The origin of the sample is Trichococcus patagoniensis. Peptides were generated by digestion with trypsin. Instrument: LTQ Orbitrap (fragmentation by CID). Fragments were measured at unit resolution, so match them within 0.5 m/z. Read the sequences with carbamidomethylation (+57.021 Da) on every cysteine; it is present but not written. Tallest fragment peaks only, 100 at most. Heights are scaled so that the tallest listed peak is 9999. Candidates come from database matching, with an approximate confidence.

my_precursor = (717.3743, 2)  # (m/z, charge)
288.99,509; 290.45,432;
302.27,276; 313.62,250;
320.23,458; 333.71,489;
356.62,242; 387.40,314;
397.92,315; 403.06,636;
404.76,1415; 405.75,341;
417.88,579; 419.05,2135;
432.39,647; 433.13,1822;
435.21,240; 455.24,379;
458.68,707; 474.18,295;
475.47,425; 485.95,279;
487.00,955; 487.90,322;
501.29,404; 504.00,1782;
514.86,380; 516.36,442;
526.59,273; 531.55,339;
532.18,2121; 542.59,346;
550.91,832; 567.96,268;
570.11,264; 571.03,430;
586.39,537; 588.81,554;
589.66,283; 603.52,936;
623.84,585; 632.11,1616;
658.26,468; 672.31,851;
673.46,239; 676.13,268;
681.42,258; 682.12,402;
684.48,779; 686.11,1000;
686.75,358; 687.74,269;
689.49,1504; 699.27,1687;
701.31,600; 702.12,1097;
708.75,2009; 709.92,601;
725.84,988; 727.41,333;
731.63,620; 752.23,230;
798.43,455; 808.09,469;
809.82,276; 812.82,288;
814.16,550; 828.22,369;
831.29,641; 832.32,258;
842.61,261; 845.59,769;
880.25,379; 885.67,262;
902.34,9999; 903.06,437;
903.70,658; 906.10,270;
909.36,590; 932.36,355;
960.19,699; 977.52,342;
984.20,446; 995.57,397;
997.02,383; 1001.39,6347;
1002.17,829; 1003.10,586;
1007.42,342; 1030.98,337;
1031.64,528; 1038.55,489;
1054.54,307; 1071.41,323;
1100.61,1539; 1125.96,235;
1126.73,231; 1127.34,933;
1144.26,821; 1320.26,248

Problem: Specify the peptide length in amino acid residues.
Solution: Peptide length = 13 residues.

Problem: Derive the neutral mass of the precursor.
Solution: Computed: 1432.734 Da. Method: (m/z − 1.00728) × 2.

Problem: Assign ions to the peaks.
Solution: [(403.06, "y3"), (433.13, "b4"), (474.18, "y4"), (532.18, "b5"), (550.91, "y10++"), (603.52, "y5"), (632.11, "y11++"), (831.29, "b8"), (832.32, "b8 isotope"), (902.34, "y8"), (1001.39, "y9"), (1100.61, "y10"), (1127.34, "b11-NH3")]

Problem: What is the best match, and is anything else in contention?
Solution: IGYVVGNQEAIDR
Assignment confidence: high

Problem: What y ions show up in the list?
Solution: y3, y4, y5, y8, y9, y10 and y11.

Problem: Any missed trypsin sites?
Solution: No site was missed.

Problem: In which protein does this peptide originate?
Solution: Aminotransferase (C8U37_10385, A0A2T5IPI4), residues 242 to 254.